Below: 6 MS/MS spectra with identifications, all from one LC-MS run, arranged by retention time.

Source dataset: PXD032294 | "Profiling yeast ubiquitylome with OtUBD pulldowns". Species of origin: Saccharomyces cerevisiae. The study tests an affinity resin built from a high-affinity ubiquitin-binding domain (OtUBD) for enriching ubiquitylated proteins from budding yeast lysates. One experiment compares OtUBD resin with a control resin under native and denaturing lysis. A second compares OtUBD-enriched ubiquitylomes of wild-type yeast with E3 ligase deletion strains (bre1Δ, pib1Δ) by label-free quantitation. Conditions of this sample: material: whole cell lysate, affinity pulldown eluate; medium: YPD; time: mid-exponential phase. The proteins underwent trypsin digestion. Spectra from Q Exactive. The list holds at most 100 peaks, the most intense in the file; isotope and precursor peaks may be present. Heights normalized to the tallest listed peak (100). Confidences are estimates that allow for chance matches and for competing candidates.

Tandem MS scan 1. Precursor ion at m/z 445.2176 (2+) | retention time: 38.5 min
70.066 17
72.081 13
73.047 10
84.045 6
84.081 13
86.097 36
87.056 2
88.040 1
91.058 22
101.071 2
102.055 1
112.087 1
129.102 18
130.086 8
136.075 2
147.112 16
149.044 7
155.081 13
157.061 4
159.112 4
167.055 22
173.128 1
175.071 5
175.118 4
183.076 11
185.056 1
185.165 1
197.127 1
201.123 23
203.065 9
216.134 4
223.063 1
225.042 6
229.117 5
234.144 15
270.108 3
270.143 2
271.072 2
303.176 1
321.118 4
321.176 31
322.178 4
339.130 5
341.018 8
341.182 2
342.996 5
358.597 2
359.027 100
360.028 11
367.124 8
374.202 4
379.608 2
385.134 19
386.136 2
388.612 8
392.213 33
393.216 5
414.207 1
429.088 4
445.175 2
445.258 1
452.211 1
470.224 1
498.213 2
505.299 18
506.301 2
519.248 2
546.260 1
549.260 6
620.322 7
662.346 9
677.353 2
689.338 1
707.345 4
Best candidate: (-17.03)-QASDLASSK
Est. probability: 99%
Modifications: cyclisation to pyroglutamate on the N-terminus | Monoisotopic mass: 888.4189 Da | Precursor mass error: +2.0 ppm | Organism: Saccharomyces cerevisiae | Measured neutral mass: 888.421 Da
Marked peaks: a1+ at 84.045 | imm. K-NH3 at 84.081 | imm. L/I at 86.097 | imm. D at 88.040 | imm. Q at 101.071 | y1-H2O+ at 129.102 | y1-NH3+ at 130.086 | y1+ at 147.112 | a2+ at 155.081 | b2+ at 183.076 | y2-H2O+ at 216.134 | y2+ at 234.144 | b3+ at 270.108 | y3+ at 321.176 | y3+ isotope at 322.178 | b4-H2O+ at 367.124 | y4-H2O+ at 374.202 | b4+ at 385.134 | b4+ isotope at 386.136 | y4+ at 392.213 | y4+ isotope at 393.216 | a5+ at 470.224 | b5+ at 498.213 | y5+ at 505.299 | y5+ isotope at 506.301 | y6+ at 620.322 | y7-H2O+ at 689.338

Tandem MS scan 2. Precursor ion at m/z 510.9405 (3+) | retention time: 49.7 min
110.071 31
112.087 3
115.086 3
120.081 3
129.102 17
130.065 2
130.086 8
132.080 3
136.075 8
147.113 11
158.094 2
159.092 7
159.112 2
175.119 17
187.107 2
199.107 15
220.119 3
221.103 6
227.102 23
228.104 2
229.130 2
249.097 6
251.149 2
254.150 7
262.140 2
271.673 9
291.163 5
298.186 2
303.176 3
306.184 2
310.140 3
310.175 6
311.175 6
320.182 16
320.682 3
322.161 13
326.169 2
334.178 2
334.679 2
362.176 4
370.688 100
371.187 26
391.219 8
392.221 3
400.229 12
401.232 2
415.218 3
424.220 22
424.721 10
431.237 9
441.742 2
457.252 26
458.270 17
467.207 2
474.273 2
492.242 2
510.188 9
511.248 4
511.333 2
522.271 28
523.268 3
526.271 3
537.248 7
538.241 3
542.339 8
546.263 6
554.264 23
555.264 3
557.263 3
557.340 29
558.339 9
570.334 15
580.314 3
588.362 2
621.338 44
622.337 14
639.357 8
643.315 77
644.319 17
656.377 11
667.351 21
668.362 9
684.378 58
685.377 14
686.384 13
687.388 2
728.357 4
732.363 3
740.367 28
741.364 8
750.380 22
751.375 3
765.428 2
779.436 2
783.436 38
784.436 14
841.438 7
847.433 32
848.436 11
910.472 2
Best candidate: RKGDINPEVSM(+15.99)IR
Est. probability: 99%
Modifications: oxidation on M11 | Monoisotopic mass: 1529.7984 Da | Precursor mass error: +0.8 ppm | Organism: Saccharomyces cerevisiae | Measured neutral mass: 1529.800 Da
Marked peaks: imm. R-NH3 at 112.087 | y1-NH3+ at 158.094 | y1+ at 175.119 | b4++ at 229.130 | internal-PEV at 326.169 | b6-NH3++ at 334.178 | b6-NH3++ isotope at 334.679 | b7++ at 391.219 | y7-CH4SO++ at 392.221 | y7-H2O++ at 415.218 | y7++ at 424.220 | y7++ isotope at 424.721 | b4+ at 457.252 | y4-CH4SO+ at 458.270 | y4+ at 522.271 | a5+ at 542.339 | y5-CH4SO+ at 557.340 | y5-CH4SO+ isotope at 558.339 | b5+ at 570.334 | y5+ at 621.338 | y5+ isotope at 622.337 | b6-NH3+ at 667.351 | b6+ at 684.378 | b6+ isotope at 685.377 | y6-CH4SO+ at 686.384 | y6-CH4SO+ isotope at 687.388 | y6-H2O+ at 732.363 | y6+ at 750.380 | y7-CH4SO+ at 783.436 | y7-CH4SO+ isotope at 784.436 | y7+ at 847.433 | y7+ isotope at 848.436 | b8+ at 910.472

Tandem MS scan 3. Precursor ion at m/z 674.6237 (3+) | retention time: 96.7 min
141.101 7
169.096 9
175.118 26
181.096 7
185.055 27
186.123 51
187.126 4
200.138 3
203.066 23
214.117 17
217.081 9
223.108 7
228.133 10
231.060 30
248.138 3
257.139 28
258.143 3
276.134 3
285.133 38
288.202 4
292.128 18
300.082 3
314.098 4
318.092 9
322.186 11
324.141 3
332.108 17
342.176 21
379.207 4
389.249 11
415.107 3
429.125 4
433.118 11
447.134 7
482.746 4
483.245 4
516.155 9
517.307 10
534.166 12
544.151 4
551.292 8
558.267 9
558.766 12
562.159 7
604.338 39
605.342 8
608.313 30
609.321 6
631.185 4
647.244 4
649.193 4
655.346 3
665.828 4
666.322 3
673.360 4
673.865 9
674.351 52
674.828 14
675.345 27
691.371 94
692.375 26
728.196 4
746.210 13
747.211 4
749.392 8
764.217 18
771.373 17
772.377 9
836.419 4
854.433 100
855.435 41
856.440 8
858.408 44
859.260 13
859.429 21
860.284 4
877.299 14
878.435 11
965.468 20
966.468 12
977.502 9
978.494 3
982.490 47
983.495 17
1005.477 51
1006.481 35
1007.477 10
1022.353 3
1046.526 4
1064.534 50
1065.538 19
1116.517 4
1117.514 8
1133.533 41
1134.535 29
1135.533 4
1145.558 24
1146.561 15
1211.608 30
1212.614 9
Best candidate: DDTDDSDIYQYSSQTLR
Est. probability: 99%
Modifications: none | Monoisotopic mass: 2020.8498 Da | Precursor mass error: -0.2 ppm | Organism: Saccharomyces cerevisiae | Measured neutral mass: 2020.849 Da
Marked peaks: y1+ at 175.118 | y3-H2O++ at 186.123 | a2+ at 203.066 | internal-DT at 217.081 | b2+ at 231.060 | y2+ at 288.202 | internal-YQ at 292.128 | internal-DDS-H2O at 300.082 | b3-H2O+ at 314.098 | internal-DDS at 318.092 | b3+ at 332.108 | y3+ at 389.249 | b4-H2O+ at 429.125 | internal-DDSD at 433.118 | b4+ at 447.134 | y8-H2O++ at 482.746 | y8-H2O++ isotope at 483.245 | y4+ at 517.307 | a5+ at 534.166 | b5-H2O+ at 544.151 | b5+ at 562.159 | y5+ at 604.338 | y5+ isotope at 605.342 | b6-H2O+ at 631.185 | b6+ at 649.193 | y6+ at 691.371 | y6+ isotope at 692.375 | b7-H2O+ at 746.210 | b7-H2O+ isotope at 747.211 | b7+ at 764.217 | y7-H2O+ at 836.419 | y7+ at 854.433 | y7+ isotope at 855.435 | y7+ 2nd isotope at 856.440 | b8+ at 877.299 | y8-NH3+ at 965.468 | y8-NH3+ isotope at 966.468 | y8+ at 982.490 | y8+ isotope at 983.495 | b9-H2O+ at 1022.353 | y9+ at 1145.558 | y9+ isotope at 1146.561

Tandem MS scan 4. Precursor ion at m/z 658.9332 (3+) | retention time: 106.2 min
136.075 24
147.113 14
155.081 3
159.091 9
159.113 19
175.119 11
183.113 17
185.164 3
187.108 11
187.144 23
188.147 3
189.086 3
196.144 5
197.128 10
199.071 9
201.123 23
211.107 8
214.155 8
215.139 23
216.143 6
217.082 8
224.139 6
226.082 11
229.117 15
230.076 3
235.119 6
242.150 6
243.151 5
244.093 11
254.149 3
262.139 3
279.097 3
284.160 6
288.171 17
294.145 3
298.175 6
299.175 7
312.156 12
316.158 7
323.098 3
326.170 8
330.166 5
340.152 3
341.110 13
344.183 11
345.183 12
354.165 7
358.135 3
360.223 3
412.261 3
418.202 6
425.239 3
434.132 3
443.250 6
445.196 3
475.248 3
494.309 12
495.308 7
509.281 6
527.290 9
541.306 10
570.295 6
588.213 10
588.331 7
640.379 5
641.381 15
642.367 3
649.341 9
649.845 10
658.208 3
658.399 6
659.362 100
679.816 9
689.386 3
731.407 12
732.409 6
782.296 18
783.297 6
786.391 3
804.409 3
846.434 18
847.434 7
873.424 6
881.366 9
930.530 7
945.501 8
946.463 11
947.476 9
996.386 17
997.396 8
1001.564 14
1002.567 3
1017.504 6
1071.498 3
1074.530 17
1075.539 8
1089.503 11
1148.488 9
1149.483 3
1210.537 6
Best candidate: ENDQYDTLDVGHYC(+45.99)EK
Est. probability: 99%
Modifications: methylthio (MMTS) blocking on C14 | Monoisotopic mass: 1973.7771 Da | Precursor mass error: +0.3 ppm | Organism: Saccharomyces cerevisiae | Measured neutral mass: 1973.778 Da
Marked peaks: imm. Y at 136.075 | y1+ at 147.113 | b2-H2O+ at 226.082 | b2+ at 244.093 | b3-H2O+ at 341.110 | y4+ at 588.213 | y6+ at 782.296 | y6+ isotope at 783.297 | y7+ at 881.366 | y8+ at 996.386 | y8+ isotope at 997.396 | y10+ at 1210.537

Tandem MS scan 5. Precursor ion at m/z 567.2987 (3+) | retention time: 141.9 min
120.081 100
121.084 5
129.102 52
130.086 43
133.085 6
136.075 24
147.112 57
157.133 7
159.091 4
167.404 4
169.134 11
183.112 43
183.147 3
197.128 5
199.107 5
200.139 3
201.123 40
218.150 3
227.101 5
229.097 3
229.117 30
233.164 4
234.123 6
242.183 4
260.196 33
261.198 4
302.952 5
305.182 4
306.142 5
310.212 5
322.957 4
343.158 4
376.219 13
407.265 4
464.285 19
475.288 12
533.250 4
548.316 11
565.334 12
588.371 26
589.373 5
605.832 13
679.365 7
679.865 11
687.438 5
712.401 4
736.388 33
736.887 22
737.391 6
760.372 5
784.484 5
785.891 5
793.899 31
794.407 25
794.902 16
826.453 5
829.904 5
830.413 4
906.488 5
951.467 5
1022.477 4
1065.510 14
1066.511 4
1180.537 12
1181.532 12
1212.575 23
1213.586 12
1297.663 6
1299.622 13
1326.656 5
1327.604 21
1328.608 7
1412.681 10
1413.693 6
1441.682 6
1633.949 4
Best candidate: LDNFDRLNFTGFIK
Est. probability: 99%
Modifications: none | Monoisotopic mass: 1698.8730 Da | Precursor mass error: +0.8 ppm | Organism: Saccharomyces cerevisiae | Measured neutral mass: 1698.874 Da
Marked peaks: imm. F at 120.081 | imm. F isotope at 121.084 | y1-H2O+ at 129.102 | y1-NH3+ at 130.086 | y1+ at 147.112 | a2+ at 201.123 | b2+ at 229.117 | y2+ at 260.196 | y2+ isotope at 261.198 | internal-FTG at 306.142 | b3+ at 343.158 | y3+ at 407.265 | y4+ at 464.285 | y9++ at 548.316 | y5+ at 565.334 | y10++ at 605.832 | y11++ at 679.365 | y11++ isotope at 679.865 | y6+ at 712.401 | y12++ at 736.388 | y12++ isotope at 736.887 | y12++ 2nd isotope at 737.391 | y13++ at 793.899 | y13++ isotope at 794.407 | y13++ 2nd isotope at 794.902

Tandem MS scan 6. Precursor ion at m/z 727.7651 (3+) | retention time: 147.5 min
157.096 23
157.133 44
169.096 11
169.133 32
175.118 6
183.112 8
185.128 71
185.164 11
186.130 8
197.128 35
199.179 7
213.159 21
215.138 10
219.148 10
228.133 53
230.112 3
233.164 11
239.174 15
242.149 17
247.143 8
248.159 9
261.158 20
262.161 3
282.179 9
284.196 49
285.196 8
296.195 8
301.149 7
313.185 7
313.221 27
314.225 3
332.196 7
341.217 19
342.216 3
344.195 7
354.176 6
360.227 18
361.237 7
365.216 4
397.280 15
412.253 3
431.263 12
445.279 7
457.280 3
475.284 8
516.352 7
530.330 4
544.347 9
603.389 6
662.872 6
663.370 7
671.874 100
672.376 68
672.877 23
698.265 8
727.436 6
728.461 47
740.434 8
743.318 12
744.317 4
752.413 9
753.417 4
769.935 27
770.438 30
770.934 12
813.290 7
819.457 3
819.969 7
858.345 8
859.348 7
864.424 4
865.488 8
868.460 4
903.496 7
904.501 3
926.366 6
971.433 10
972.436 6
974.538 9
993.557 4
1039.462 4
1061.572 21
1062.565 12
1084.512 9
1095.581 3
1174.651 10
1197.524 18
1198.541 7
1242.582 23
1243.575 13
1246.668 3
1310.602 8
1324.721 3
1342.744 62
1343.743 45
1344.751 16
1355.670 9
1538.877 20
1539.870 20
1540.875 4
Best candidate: ALVLFVPVPALSAYHKVQTK
Est. probability: 99%
Modifications: none | Monoisotopic mass: 2180.2721 Da | Precursor mass error: +0.6 ppm | Organism: Saccharomyces cerevisiae | Measured neutral mass: 2180.273 Da
Marked peaks: a2+ at 157.133 | internal-PA at 169.096 | internal-VP-CO at 169.133 | b2+ at 185.128 | internal-LV-CO at 185.164 | b2+ isotope at 186.130 | internal-VP at 197.128 | internal-LV at 213.159 | internal-FV-CO at 219.148 | internal-VQ at 228.133 | internal-QT at 230.112 | internal-LF-CO at 233.164 | internal-FV at 247.143 | y2+ at 248.159 | internal-LF at 261.158 | internal-LF isotope at 262.161 | internal-PAL at 282.179 | b3+ at 284.196 | b3+ isotope at 285.196 | internal-VPV at 296.195 | internal-FVP at 344.195 | internal-VLF at 360.227 | internal-PVPA at 365.216 | b4+ at 397.280 | y4-H2O+ at 457.280 | y4+ at 475.284 | a5+ at 516.352 | b5+ at 544.347 | y12-H2O++ at 662.872 | y12-NH3++ at 663.370 | y12++ at 671.874 | y12++ isotope at 672.376 | y12++ 2nd isotope at 672.877 | y6+ at 740.434 | y14++ at 769.935 | y14++ isotope at 770.438 | y14++ 2nd isotope at 770.934 | y15++ at 819.457 | y7+ at 903.496 | y7+ isotope at 904.501 | y8+ at 974.538 | y9+ at 1061.572 | y10+ at 1174.651 | y12-H2O+ at 1324.721 | y12+ at 1342.744 | y12+ isotope at 1343.743 | y12+ 2nd isotope at 1344.751 | y14+ at 1538.877 | y14+ isotope at 1539.870 | y14+ 2nd isotope at 1540.875